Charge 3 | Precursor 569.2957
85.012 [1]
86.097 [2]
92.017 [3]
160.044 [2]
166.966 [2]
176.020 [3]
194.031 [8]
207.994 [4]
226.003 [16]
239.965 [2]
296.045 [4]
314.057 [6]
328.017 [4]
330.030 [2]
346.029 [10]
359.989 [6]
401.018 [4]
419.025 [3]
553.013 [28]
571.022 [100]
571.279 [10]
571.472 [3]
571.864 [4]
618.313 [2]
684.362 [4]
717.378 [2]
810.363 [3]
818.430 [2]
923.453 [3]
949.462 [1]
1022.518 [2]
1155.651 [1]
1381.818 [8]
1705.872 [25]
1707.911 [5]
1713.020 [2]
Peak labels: 86.097 (L/I immonium); 571.279 (y5); 684.362 (y6); 810.363 (b8); 923.453 (b9); 1022.518 (b10); 1705.872 (parent)
Proposed peptide: SGSYGTKEIVIGMAHR
How sure: 90%
Mods: none
Chemical formula: C73H120N22O23S
Intensity explained: 17%
Bond coverage: 4 of 15
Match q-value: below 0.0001
Measured neutral mass: 1704.865 Da
Order not shown by the fragments: S1-E8, G12-R16
Likely also present: GMMTVNDIEK/2 at m/z 569.27, with 618.313 (y5); 717.378 (y6); 818.430 (y7); 949.462 (y8)

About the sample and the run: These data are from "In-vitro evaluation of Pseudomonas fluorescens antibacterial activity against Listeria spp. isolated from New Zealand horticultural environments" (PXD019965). In terms of species, the sample is from Pseudomonas fluorescens. Pseudomonas fluorescens isolates from an apple packhouse that inhibit Listeria on solid media were profiled by whole-cell lysate proteomics to compare secretion system proteins, especially the type VI secretion system, among strains. Four strains were analysed. The sample: material: cells; medium: BHI broth; time: 24 h growth; extract: whole-cell lysate, tryptic digest. enzyme=trypsin. The mass spectrometer used for acquisition was TripleTOF 6600.